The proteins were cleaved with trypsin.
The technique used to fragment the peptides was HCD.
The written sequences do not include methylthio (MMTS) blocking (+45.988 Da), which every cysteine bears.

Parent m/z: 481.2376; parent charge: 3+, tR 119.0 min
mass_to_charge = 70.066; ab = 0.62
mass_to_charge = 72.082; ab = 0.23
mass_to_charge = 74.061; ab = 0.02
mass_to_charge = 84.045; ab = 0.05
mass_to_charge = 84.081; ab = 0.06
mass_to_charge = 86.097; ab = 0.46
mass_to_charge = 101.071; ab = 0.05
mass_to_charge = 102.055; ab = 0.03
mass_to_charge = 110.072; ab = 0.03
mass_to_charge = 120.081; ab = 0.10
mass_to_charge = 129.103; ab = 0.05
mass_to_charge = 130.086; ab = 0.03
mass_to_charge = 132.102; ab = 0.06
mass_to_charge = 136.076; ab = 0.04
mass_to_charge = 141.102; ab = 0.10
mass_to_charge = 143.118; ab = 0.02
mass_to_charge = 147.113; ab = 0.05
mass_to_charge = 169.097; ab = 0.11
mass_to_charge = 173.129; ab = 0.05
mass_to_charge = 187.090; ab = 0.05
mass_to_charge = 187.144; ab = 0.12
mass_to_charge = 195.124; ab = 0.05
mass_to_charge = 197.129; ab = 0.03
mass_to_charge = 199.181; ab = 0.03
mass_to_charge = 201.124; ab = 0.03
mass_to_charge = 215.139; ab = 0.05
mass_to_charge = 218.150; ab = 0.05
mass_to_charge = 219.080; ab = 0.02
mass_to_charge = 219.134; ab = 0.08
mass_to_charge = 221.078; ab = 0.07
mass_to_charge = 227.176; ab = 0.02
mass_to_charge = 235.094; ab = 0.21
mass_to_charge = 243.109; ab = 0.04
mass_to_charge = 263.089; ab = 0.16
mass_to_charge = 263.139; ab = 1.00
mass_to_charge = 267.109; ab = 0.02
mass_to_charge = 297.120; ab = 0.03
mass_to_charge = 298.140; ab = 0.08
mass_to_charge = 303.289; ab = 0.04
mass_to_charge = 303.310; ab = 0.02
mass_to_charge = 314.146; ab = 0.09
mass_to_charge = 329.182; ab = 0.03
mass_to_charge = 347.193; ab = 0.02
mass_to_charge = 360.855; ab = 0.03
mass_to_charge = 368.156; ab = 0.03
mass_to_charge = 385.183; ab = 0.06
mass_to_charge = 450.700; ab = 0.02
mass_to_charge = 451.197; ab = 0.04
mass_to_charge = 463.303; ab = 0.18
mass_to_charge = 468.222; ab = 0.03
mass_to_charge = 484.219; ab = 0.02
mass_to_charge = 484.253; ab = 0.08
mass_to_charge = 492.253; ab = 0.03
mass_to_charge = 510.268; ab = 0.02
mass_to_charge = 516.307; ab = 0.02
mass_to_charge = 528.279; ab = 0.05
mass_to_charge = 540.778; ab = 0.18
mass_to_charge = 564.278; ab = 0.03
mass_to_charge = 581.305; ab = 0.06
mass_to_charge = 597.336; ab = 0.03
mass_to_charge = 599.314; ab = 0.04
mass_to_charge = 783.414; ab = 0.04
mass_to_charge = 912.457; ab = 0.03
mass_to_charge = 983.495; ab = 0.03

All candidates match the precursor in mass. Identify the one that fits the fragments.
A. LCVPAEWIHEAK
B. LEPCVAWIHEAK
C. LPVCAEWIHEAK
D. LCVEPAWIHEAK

LCVPAEWIHEAK, choice A.

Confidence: very strong
Peaks accounted for:
147.11  y1
74.06  y1(2+)
218.15  y2
347.19  y3
484.25  y4
597.34  y5
783.41  y6
912.46  y7
983.50  y8
492.25  y8(2+)
540.78  y9(2+)
360.86  y9(3+)
263.09  b2
129.10  y1-H2O
130.09  y1-NH3
201.12  y2-NH3
329.18  y3-H2O
581.31  y10-H2O(2+)
235.09  a2
141.10  PA-CO internal
169.10  PA internal
197.13  VP internal
267.11  HE internal
298.14  PAE internal
484.22  PAEW internal
70.07  immonium P
72.08  immonium V
84.05  immonium E-H2O
84.08  immonium K-NH3
86.10  immonium L/I
102.06  immonium E
110.07  immonium H